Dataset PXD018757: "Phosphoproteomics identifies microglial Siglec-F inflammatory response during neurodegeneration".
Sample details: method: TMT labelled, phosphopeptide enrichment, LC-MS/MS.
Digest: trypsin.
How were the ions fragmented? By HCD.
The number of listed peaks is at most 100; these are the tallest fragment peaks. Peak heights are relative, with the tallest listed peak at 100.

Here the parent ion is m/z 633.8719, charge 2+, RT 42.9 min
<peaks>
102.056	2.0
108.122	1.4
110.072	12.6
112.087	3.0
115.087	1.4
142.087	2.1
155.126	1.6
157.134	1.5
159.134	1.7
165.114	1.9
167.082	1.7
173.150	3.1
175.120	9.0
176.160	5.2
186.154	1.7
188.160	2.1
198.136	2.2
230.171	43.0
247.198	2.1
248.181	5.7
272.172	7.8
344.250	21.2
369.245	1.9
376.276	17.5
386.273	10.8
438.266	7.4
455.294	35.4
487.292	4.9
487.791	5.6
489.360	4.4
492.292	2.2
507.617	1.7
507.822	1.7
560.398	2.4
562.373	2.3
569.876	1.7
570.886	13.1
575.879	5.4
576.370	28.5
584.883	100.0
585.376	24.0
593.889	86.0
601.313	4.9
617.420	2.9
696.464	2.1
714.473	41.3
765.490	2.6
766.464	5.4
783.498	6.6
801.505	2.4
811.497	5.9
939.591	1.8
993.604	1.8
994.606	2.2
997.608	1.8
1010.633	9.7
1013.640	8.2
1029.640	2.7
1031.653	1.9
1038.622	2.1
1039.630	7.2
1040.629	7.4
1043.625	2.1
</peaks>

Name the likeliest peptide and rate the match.
[+229.1629]-RS[+79.9663]PGAIK[+229.1629] [0.99]

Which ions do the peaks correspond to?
{"y_1": 376.276, "y_2": 489.360, "y_3": 560.398, "y_4": 617.420, "y_5": 714.473, "b_1": 386.273, "y_6-H3PO4": 783.498, "b_2-H3PO4": 455.294, "p-H3PO4++": 584.883, "imm(R-NH3)": 112.087, "whole tag": 230.171}

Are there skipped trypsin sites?
No cut occurred after R1, so the count is 1.

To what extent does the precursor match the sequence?
+2.4 ppm, based on a calculated m/z of 633.8704.

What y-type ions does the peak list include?
y1, y2, y3, y4 and y5.